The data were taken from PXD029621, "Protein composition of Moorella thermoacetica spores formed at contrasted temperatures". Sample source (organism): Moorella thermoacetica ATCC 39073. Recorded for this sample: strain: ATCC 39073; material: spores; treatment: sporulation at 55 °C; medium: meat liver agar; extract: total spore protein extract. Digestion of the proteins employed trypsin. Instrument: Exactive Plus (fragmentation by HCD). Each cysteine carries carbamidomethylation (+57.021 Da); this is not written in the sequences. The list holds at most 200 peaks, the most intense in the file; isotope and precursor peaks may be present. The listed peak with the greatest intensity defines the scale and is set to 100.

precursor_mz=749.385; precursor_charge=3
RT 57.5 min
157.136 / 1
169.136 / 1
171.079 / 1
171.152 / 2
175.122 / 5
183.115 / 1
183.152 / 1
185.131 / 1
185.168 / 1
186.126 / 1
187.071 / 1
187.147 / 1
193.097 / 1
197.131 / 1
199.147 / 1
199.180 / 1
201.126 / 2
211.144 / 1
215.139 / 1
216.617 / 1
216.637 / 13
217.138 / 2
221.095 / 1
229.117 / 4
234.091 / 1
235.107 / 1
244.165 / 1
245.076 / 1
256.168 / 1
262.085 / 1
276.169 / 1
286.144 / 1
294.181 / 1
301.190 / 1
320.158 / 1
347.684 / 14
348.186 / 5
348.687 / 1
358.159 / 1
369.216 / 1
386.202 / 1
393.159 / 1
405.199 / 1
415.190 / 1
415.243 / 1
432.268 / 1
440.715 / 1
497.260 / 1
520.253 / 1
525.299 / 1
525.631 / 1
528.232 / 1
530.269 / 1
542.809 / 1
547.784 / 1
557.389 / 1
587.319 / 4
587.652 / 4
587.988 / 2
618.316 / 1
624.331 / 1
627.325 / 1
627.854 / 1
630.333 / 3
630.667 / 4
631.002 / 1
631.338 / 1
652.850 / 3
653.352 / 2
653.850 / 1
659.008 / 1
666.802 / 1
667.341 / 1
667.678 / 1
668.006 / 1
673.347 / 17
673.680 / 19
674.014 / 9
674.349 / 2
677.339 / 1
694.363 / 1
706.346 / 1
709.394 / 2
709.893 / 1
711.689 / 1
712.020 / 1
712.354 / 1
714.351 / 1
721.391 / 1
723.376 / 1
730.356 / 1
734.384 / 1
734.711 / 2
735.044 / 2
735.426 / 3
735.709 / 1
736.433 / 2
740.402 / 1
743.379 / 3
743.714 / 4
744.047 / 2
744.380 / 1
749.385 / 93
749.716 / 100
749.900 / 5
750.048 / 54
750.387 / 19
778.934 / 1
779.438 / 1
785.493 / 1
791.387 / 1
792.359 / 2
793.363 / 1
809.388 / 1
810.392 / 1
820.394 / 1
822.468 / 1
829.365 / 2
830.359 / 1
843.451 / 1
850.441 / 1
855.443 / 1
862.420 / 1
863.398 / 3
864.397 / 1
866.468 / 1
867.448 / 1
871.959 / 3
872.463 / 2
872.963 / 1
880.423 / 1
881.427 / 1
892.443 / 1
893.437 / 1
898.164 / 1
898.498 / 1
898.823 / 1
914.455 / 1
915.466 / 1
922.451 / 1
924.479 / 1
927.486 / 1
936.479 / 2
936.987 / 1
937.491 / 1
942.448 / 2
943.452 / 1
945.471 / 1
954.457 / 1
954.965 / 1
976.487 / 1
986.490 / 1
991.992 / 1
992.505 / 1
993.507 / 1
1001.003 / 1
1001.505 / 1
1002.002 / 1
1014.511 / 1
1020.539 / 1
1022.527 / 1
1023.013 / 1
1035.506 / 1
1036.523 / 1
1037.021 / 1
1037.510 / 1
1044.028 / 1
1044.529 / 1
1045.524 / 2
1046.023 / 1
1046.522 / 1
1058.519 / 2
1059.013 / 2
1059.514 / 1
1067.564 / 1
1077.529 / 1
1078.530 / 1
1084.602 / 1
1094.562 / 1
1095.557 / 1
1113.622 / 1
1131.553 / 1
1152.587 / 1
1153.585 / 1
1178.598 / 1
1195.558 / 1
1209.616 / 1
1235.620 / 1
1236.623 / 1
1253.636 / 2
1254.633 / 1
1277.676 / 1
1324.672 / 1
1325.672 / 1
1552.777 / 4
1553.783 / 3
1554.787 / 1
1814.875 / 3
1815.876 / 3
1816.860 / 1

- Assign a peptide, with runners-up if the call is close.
  1) LDEEGERIPLTIADFDRTR [very strong]

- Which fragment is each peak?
  precursor(3+)+i 749.716; precursor(3+) 749.385; precursor(3+)+2i 750.048; y17(3+)+i 673.680; precursor(3+)+3i 750.387; y17(3+) 673.347; y5(2+) 347.684; y3(2+) 216.637; y17(3+)+2i 674.014; y1 175.122; y5(2+)+i 348.186; precursor-17(3+) 743.714; b14 1552.777; y16(3+)+i 630.667; b2 229.117; y16(3+) 630.333; y7-17 863.398; b14+i 1553.783; y11(2+) 652.850; y15-17(2+) 871.959; b16+i 1815.876; precursor-18(3+) 743.379; b16 1814.875; y11(2+)+i 653.352; y3(2+)+i 217.138; precursor-17(3+)+i 744.047; y6-17 792.359; b8 942.448; a2 201.126; y18-17(2+) 1058.519; y15-17(2+)+i 872.463; y17(3+)+3i 674.349; b11 1253.636; b7 829.365; y12(2+) 709.394; y18-17(2+)+i 1059.013; y16-17(2+) 936.479; y7-17+i 864.397; y16(3+)+2i 631.002; b11-18 1235.620; y5-17 677.339; y17-17(2+) 1001.003; b18(2+)+i 1037.021; y17-17(2+)+i 1001.505; b14+2i 1554.787; b10 1152.587; b3 358.159; y7 880.423; y2 276.169; y6 809.388; y12(2+)+i 709.893; y3 432.268; b11(2+) 627.325; y16-17(2+)+i 936.987; y13-17(2+) 778.934; y16(3+)+3i 631.338; precursor-17(3+)+2i 744.380; y7-18 862.420; b11+i 1254.633; y18(3+) 711.689; y5 694.363; y15-17(2+)+2i 872.963; y18-17(2+)+2i 1059.514; y9-17 1077.529; b9(2+) 520.253; b18(2+) 1036.523; y16-17(2+)+2i 937.491; y17-17(2+)+2i 1002.002; y8(2+) 497.260; internal-DE 245.076; b11-18(2+) 618.316; b8+i 943.452; a8 914.455; y7(2+) 440.715; y8-17 976.487; y9(2+) 547.784; y6-17+i 793.363; y5(2+)+2i 348.687; y9 1094.562; y13-17(2+)+i 779.438; internal-LT 215.139; y6-18 791.387; y18(3+)+i 712.020; y4-17 530.269; b10+i 1153.585; y3-17 415.243; a8+i 915.466; internal-IP 211.144; b11-18+i 1236.623; y9-17+i 1078.530; y7+i 881.427; internal-EG 187.071; y14-17(2+) 843.451; y11(2+)+2i 653.850; y6(2+) 405.199; b7(2+) 415.190; b15(2+) 850.441; y6+i 810.392; y9+i 1095.557; y18(3+)+2i 712.354